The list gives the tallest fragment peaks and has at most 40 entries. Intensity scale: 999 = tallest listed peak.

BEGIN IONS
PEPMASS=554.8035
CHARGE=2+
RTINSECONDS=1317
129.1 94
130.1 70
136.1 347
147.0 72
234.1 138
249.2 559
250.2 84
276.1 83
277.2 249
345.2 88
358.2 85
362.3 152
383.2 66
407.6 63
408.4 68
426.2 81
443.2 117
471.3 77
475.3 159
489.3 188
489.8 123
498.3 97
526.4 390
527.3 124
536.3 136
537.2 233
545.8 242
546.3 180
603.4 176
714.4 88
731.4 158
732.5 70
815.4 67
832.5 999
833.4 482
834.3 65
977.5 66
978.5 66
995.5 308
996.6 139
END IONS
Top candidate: IYTQQIQSK 0.99
PTMs: none
Elemental formula: C49H81N13O16
Theoretical neutral mass: 1107.5924 Da
Error: +0.0 ppm
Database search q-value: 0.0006
Measured neutral mass: 1107.592 Da
Peak assignments: y7 (832.5) | a2 (249.2) | y7 M+1 (833.4) | immonium Y (136.1) | y8 (995.5) | b2 (277.2) | prec-18^2+ (545.8) | b4-17 (489.3) | y5 (603.4) | y4 (475.3) | y6 (731.4) | y3 (362.3) | y8 M+1 (996.6) | y2 (234.1) | y8^2+ (498.3) | y1-18 (129.1) | y3-17 (345.2) | y6-17 (714.4) | y1 (147.0) | y6 M+1 (732.5) | y7-17 (815.4) | y8-17 (978.5) | y8-18 (977.5)

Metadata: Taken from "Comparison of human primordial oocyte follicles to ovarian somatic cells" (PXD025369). Biological source: Homo sapiens. Conditions of this sample: clinical group: ovarian surgery patients. Digestion protease: trypsin. Instrument: Orbitrap Eclipse, HCD. Fragment m/z values are accurate only to about 0.5.